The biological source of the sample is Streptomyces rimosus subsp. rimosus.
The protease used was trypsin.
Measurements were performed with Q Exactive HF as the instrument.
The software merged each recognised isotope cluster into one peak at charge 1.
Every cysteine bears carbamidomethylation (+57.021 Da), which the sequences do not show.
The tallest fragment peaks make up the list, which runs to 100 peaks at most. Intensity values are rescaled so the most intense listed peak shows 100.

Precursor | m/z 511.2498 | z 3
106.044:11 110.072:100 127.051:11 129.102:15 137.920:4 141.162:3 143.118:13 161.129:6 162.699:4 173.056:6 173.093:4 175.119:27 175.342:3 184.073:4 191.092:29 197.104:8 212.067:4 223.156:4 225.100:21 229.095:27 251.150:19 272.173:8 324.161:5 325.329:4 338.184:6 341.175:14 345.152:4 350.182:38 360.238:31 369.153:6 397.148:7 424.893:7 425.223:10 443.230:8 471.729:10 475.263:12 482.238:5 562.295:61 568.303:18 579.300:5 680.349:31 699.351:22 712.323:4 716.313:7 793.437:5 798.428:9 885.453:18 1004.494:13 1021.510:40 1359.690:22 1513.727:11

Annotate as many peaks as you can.
H immonium	110.072
b2	173.056
y1	175.119
internal-SH-CO	197.104
internal-HL-CO	223.156
internal-SH	225.100
internal-HL	251.150
internal-SHL	338.184
y6-H2O^2+	341.175
y6^2+	350.182
y3	360.238
a4	369.153
b4	397.148
y11^3+	424.893
y8^2+	443.230
y4	475.263
y5	562.295
y10^2+	568.303
y12^2+	680.349
y6	699.351
b7-H2O	716.313
y7	798.428
y8	885.453
y9-H2O	1004.494
y12	1359.690

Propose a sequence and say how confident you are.
GDSHLHSVHSDGKR
Confidence in the match: 0.99